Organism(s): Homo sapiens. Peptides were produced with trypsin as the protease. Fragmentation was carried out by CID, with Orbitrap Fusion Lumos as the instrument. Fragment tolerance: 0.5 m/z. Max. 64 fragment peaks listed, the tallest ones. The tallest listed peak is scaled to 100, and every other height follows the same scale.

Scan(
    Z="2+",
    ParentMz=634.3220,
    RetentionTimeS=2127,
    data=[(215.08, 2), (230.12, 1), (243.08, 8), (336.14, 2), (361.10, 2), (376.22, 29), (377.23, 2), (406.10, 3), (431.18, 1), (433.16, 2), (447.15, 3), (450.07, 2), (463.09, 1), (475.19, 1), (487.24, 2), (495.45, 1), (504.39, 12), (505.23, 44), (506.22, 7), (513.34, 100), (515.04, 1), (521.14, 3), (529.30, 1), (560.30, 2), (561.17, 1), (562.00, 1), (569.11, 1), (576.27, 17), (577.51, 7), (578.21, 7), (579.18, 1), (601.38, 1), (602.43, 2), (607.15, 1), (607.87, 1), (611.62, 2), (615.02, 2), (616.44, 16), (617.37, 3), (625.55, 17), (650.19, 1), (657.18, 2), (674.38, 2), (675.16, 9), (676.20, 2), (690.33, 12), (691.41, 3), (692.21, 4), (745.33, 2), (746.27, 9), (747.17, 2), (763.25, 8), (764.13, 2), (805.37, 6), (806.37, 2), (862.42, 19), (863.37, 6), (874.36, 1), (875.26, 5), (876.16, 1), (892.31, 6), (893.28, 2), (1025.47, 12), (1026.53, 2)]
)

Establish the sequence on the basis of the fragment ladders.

Precursor: m/z 634.3220; charge: 2+; neutral mass: 1266.629 Da.

y ladder (C-terminus first), start = water + proton (19.018):
y1 376.22: +357.20 = K(+229.16)
y2 505.23: +129.01 = E
y3 576.27: +71.04 = A
y4 690.33: +114.06 = N
y5 805.37: +115.04 = D
y6 862.42: +57.05 = G
y7 1025.47: +163.05 = Y
How far from the last y ion to MH+? 242.17 = a gap consistent with E + L/I, or N + Q

Starting from a proton (1.007), the b series reads from the N-terminus:
b2 243.08: +242.07 = a gap consistent with E + L/I, or N + Q
b3 406.10: +163.02 = Y
b5 578.21: +172.11 = a gap consistent with A + T, or D + G
b6 692.21: +114.00 = N
b7 763.25: +71.04 = A
b8 892.31: +129.06 = E
Remaining mass between the last b ion and MH+ - H2O: 357.32 = K(+229.16)

The steps fix <gap 242.07>YGDNAEK(tmt), where a mass stands for residues that they leave open.

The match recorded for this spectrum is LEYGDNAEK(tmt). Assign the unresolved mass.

242.07: LE, 242.127 by calculation
Total: 1266.629 Da calculated, 1266.629 Da from the precursor.

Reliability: 0.99
Fragment matches:
376.22,y1
505.23,y2
576.27,y3
690.33,y4
805.37,y5
862.42,y6
1025.47,y7
513.34,y7(2+)
243.08,b2
406.10,b3
578.21,b5
692.21,b6
763.25,b7
892.31,b8
487.24,y2-H2O
504.39,y7-H2O(2+)
675.16,b6-NH3
746.27,b7-NH3
875.26,b8-NH3
215.08,a2
625.55,parent-H2O(2+)
377.23,y1 iso1
506.22,y2 iso1
579.18,b5 iso1
676.20,b6-NH3 iso1
691.41,y4 iso1
747.17,b7-NH3 iso1
764.13,b7 iso1
806.37,y5 iso1
863.37,y6 iso1
876.16,b8-NH3 iso1
893.28,b8 iso1
1026.53,y7 iso1